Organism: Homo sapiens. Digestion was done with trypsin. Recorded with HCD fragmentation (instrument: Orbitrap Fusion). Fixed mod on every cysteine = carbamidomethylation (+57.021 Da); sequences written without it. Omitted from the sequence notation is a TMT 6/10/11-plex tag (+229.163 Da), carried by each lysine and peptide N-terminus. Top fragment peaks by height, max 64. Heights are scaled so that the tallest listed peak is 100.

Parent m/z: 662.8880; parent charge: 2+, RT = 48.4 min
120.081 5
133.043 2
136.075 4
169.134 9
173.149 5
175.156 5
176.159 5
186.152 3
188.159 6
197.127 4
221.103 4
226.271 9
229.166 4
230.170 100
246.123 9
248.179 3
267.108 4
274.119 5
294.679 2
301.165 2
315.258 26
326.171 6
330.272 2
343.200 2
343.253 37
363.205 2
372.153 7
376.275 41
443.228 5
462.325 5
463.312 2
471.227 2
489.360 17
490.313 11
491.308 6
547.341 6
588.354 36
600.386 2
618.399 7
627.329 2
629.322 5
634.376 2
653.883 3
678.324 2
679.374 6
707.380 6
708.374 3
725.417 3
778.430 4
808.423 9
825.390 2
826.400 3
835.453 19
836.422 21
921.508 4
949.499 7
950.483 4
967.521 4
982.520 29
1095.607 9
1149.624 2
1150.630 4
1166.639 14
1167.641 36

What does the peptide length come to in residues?
Peptide length = 7 residues.

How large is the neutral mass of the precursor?
By the relation M = (m/z − 1.00728) × 2, M is 1323.761 Da.

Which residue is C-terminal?
K, lysine.

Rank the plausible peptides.
LFGCELK
Confidence in the match: very strong
Could also be: none found

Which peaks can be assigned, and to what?
120.081 F immonium, 133.043 C(cam) immonium, 230.170 whole tag, 315.258 a1, 343.253 b1, 376.275 y1, 462.325 a2, 489.360 y2, 547.341 b3, 600.386 y3-H2O, 618.399 y3, 653.883 p-H2O++, 679.374 a4, 707.380 b4, 778.430 y4, 808.423 a5, 835.453 y5, 836.422 b5, 921.508 a6, 949.499 b6, 982.520 y6